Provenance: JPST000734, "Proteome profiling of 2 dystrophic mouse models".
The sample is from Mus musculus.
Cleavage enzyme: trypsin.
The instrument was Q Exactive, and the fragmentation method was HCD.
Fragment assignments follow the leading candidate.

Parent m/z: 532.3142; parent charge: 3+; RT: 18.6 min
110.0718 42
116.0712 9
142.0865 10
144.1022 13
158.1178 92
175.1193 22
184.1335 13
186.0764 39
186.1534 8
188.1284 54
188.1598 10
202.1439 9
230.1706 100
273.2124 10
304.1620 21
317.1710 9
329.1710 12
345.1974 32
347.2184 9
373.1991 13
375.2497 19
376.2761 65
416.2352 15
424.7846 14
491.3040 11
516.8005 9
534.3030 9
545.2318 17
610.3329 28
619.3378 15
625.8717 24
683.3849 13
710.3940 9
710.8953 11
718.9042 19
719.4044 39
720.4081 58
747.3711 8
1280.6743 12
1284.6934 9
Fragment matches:
| m/z | ion |
|---|---|
| 376.2761 | y1 |
| 491.3040 | y2 |
| 424.7846 | y3^2 |
| 625.8717 | y7^2 |
| 345.1974 | b1 |
| 416.2352 | b2 |
| 747.3711 | b5 |
| 610.3329 | b7^2 |
| 230.1706 | intact tag |
Call: (+229.16)-DATTEK(+229.16)N(+0.98)K(+229.16)
ID confidence: 99%
Precursor error: +1.6 ppm
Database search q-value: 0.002
From protein: Ryanodine receptor 1 (Ryr1, E9PZQ0)